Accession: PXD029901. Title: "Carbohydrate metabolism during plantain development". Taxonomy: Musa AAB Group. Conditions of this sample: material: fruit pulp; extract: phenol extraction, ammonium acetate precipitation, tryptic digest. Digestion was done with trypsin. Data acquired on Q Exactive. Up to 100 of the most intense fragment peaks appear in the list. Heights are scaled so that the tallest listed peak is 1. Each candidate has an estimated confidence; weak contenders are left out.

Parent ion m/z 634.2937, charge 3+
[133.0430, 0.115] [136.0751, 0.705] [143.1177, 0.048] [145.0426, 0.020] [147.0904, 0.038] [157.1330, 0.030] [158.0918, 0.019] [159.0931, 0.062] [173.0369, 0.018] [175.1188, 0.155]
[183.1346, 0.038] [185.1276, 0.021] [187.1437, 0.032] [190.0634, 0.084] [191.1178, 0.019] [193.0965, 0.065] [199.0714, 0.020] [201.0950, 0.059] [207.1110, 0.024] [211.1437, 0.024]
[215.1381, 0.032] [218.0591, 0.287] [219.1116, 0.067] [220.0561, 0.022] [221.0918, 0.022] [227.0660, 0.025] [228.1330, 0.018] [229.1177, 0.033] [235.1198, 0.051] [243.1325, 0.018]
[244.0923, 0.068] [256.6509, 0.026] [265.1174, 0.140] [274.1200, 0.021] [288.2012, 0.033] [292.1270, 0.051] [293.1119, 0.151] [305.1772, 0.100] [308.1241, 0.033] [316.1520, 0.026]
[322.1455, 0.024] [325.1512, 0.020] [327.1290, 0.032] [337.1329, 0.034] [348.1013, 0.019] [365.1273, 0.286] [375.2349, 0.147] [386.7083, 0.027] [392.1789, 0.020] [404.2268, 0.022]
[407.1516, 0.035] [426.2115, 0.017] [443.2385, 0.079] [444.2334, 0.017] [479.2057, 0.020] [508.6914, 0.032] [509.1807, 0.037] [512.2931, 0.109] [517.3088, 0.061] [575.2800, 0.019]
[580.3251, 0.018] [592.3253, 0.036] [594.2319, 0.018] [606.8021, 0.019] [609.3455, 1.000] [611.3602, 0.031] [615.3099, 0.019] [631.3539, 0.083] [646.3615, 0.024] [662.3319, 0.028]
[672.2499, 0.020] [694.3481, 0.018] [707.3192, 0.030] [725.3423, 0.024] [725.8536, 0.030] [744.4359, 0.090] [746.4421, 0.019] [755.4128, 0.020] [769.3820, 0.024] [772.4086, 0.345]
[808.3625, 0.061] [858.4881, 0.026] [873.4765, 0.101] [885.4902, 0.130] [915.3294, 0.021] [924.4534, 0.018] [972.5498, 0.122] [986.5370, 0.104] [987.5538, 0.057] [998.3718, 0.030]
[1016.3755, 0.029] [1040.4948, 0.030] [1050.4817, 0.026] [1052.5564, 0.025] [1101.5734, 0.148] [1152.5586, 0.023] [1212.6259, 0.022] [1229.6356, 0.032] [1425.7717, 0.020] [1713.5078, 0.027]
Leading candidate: C[+57.0215]GFSGYQDTLYPHSLR (0.99)
Modifications: carbamidomethylation on C1 | Molecular formula: C84H121N23O26S | Calculated monoisotopic mass: 1899.8574 Da | Order not fixed by the main ion series: C1-G2, S4-G5
Fragment assignments: 175.1188 y1+ | 288.2012 y2+ | 375.2349 y3+ | 512.2931 y4+ | 256.6509 y4++ | 609.3455 y5+ | 305.1772 y5++ | 772.4086 y6+ | 386.7083 y6++ | 885.4902 y7+ | 986.5370 y8+ | 1101.5734 y9+ | 1229.6356 y10+ | 218.0591 b2+ | 365.1273 b3+ | 509.1807 b5+ | 672.2499 b6+ | 915.3294 b8+ | 1016.3755 b9+ | 158.0918 y1-NH3+ | 592.3253 y5-NH3+ | 606.8021 y10-NH3++ | 998.3718 b9-H2O+ | 133.0430 a1+ | 190.0634 a2+ | 337.1329 a3+ | 187.1437 internal-TL-CO | 193.0965 internal-GY-CO | 215.1381 internal-TL | 221.0918 internal-GY | 235.1198 internal-PH | 244.0923 internal-QD | 292.1270 internal-YQ | 308.1241 internal-SGY | 136.0751 imm. Y